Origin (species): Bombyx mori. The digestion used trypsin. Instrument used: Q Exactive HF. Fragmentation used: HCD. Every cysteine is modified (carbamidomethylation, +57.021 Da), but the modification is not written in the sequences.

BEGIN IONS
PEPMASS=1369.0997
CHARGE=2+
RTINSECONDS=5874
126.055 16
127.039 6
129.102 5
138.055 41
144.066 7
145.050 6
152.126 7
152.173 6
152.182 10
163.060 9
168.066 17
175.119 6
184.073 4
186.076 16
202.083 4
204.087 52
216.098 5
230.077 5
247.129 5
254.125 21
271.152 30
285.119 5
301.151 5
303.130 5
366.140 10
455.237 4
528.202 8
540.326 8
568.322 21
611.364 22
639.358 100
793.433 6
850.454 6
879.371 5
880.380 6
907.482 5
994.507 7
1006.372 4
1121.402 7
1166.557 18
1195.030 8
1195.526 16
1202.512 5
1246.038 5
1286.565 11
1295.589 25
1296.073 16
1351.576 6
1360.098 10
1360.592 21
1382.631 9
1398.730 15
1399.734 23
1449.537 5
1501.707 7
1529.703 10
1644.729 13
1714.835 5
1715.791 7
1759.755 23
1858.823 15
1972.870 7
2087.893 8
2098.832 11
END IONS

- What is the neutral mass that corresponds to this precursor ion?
  2736.185 Da [(m/z − 1.00728) × 2].

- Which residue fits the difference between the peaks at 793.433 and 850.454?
  With a residue mass of 57.021, glycine (G) matches the gap of 57.021.

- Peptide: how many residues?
  27 residues long.

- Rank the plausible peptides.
  NRPSLAPGGGSGDESFDDVNDTTNSVE (very strong)

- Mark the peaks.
  639.36 b6, 271.15 b2, 1295.59 b14, 1759.76 b18, 611.36 a6, 1360.59 p-NH3^2+, 254.13 b2-NH3, 568.32 b5, 1166.56 b13, 1858.82 b19, 1644.73 b17, 2098.83 y21, 1286.57 b26-H2O^2+, 1529.70 b16, 1360.10 p-H2O^2+, 1382.63 b15, 540.33 a5, 2087.89 b21, 1501.71 a16, 994.51 b11, 1972.87 b20, 850.45 b9, 793.43 b8, 880.38 b18^2+, 1246.04 b25^2+, 907.48 b10, 247.13 y2, 1202.51 b24^2+, 303.13 internal TNS, 879.37 y8, 301.15 internal NSV, 216.10 internal TN, 285.12 internal TNS-H2O, 230.08 internal ND, 184.07 internal NS-H2O, 455.24 b4, 202.08 internal NS